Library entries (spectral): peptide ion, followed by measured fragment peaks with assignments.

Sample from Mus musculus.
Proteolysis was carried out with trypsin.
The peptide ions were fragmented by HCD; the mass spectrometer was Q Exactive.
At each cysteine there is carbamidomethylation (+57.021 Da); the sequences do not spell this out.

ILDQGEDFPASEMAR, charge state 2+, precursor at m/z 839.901
x 120.081 ab 11 id immonium F
x 136.076 ab 13
x 147.113 ab 11
x 166.086 ab 9
x 175.119 ab 26 id y1+
x 187.144 ab 16
x 199.181 ab 39 id a2+
x 215.139 ab 37
x 227.176 ab 20 id b2+
x 235.119 ab 32
x 243.134 ab 10
x 244.093 ab 24
x 258.144 ab 9
x 297.157 ab 10
x 298.140 ab 9
x 301.116 ab 10 id internal DQG
x 314.207 ab 19 id a3+
x 342.204 ab 11 id b3+
x 348.190 ab 12
x 359.230 ab 9
x 413.132 ab 10
x 443.262 ab 31
x 461.244 ab 10
x 490.300 ab 12
x 593.277 ab 11 id y5+
x 627.360 ab 23
x 659.839 ab 18
x 697.835 ab 12
x 721.908 ab 16
x 731.372 ab 20
x 761.361 ab 100 id y7+
x 763.358 ab 10
x 770.894 ab 23
x 771.387 ab 26
x 781.434 ab 18
x 790.427 ab 13
x 817.464 ab 9
x 830.418 ab 25
x 831.406 ab 23
x 845.456 ab 21
x 859.418 ab 11
x 908.425 ab 39 id y8+
x 925.514 ab 11
x 953.503 ab 40
x 971.505 ab 13
x 972.512 ab 19
x 988.472 ab 11
x 992.438 ab 11
x 1023.454 ab 33 id y9+
x 1051.491 ab 17
x 1103.490 ab 23
x 1104.513 ab 24
x 1108.542 ab 20
x 1152.513 ab 16 id y10+
x 1153.493 ab 12
x 1209.527 ab 55 id y11+
x 1216.575 ab 24
x 1236.564 ab 18
x 1318.669 ab 29
x 1363.615 ab 12
x 1408.537 ab 10
x 1436.726 ab 12
x 1452.609 ab 30 id y13+
x 1453.604 ab 30 id y13+ isotope
Assignment confidence: firm, 99%

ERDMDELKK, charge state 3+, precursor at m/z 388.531
x 84.045 ab 25 id immonium E-H2O
x 84.081 ab 67 id immonium K-NH3
x 86.097 ab 100 id immonium L/I
x 88.040 ab 14 id immonium D
x 101.071 ab 11
x 102.055 ab 34 id a1+
x 104.053 ab 21 id immonium M
x 110.072 ab 12
x 120.081 ab 17
x 129.103 ab 99 id y1-H2O+
x 130.065 ab 8
x 130.087 ab 26 id y1-NH3+
x 136.076 ab 9
x 147.077 ab 6
x 147.113 ab 51 id y1+
x 155.082 ab 13
x 159.077 ab 7
x 173.093 ab 12
x 175.119 ab 18
x 183.077 ab 10
x 185.093 ab 5
x 185.165 ab 7
x 194.650 ab 8 id y3++
x 195.088 ab 6
x 197.129 ab 6
x 201.088 ab 10
x 216.098 ab 8
x 219.607 ab 7
x 228.615 ab 8
x 242.186 ab 10
x 246.157 ab 33
x 250.166 ab 20 id y4-H2O++
x 252.615 ab 5
x 254.151 ab 9
x 257.198 ab 5 id y2-H2O+
x 258.145 ab 8
x 269.125 ab 6 id b2-NH3+
x 275.172 ab 8
x 275.208 ab 15 id y2+
x 276.102 ab 7
x 282.145 ab 6
x 287.681 ab 7
x 345.225 ab 6
x 354.190 ab 12
x 362.204 ab 48
x 371.230 ab 8 id internal ELK
x 382.525 ab 10 id parent-H2O+++
x 383.163 ab 11
x 401.178 ab 29 id b3+
x 444.223 ab 9
x 458.235 ab 16
x 475.288 ab 27
x 487.265 ab 8
x 499.325 ab 6 id y4-H2O+
x 514.206 ab 6 id b4-H2O+
x 517.333 ab 7 id y4+
x 518.245 ab 5
x 532.219 ab 6 id b4+
x 574.356 ab 11
x 610.320 ab 5
x 629.234 ab 5 id b5-H2O+
x 632.362 ab 6 id y5+
x 647.245 ab 20 id b5+
x 776.291 ab 10 id b6+
Assignment confidence: firm, 99%

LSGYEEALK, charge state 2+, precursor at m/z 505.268
x 70.066 ab 15
x 72.081 ab 10
x 74.060 ab 4
x 84.045 ab 6 id immonium E-H2O
x 84.081 ab 15 id immonium K-NH3
x 86.097 ab 100 id immonium L/I
x 87.056 ab 4
x 89.071 ab 3
x 92.167 ab 5
x 101.072 ab 4
x 102.055 ab 5 id immonium E
x 110.072 ab 9
x 115.087 ab 3
x 120.081 ab 28
x 125.108 ab 2
x 129.103 ab 27 id y1-H2O+
x 130.086 ab 8 id y1-NH3+
x 136.076 ab 10 id immonium Y
x 141.066 ab 10
x 147.113 ab 20 id y1+
x 155.118 ab 3
x 157.134 ab 3
x 158.093 ab 4
x 159.092 ab 13
x 169.061 ab 12
x 169.134 ab 4
x 173.129 ab 17 id a2+
x 175.119 ab 4
x 183.113 ab 3 id b2-H2O+
x 186.088 ab 18
x 197.129 ab 3
x 201.124 ab 12 id b2+
x 207.113 ab 8
x 212.104 ab 3
x 230.114 ab 4
x 235.109 ab 3
x 240.135 ab 3 id b3-H2O+
x 244.165 ab 4
x 260.197 ab 12 id y2+
x 277.119 ab 3
x 284.088 ab 5
x 301.115 ab 7
x 309.121 ab 3
x 327.130 ab 9
x 331.235 ab 3 id y3+
x 348.188 ab 3
x 355.126 ab 3
x 371.229 ab 3
x 378.168 ab 3
x 379.678 ab 3
x 380.181 ab 3
x 385.743 ab 3
x 470.260 ab 3
x 536.307 ab 6
x 589.298 ab 8
x 637.355 ab 10
x 708.395 ab 4
x 770.480 ab 5
x 775.375 ab 5
x 781.440 ab 3
x 809.407 ab 14 id y7+
x 823.420 ab 13
x 862.402 ab 3
x 896.439 ab 15 id y8+
Assignment confidence: firm, 99%

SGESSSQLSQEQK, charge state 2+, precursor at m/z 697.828
x 102.055 ab 71 id immonium E
x 117.066 ab 18 id a2+
x 128.014 ab 16
x 129.103 ab 42 id y1-H2O+
x 130.050 ab 21
x 130.087 ab 20 id y1-NH3+
x 145.061 ab 100 id b2+
x 147.113 ab 39 id y1+
x 175.119 ab 20
x 187.071 ab 46 id internal GE
x 216.099 ab 16 id internal SQ
x 217.082 ab 36 id internal ES
x 256.093 ab 33 id b3-H2O+
x 258.145 ab 31 id y2-NH3+
x 274.104 ab 71 id b3+
x 275.171 ab 34 id y2+
x 316.112 ab 18
x 324.858 ab 16
x 343.459 ab 19
x 345.240 ab 19
x 361.136 ab 24 id b4+
x 404.217 ab 26 id y3+
x 444.340 ab 18
x 452.326 ab 17
x 470.261 ab 38
x 532.272 ab 21 id y4+
x 552.247 ab 19
x 619.303 ab 97 id y5+
x 633.285 ab 68
x 654.348 ab 30
x 732.387 ab 56 id y6+
x 947.469 ab 55 id y8+
x 1034.496 ab 66 id y9+
x 1035.521 ab 36
x 1121.529 ab 56 id y10+
x 1133.726 ab 21
Assignment confidence: firm, 99%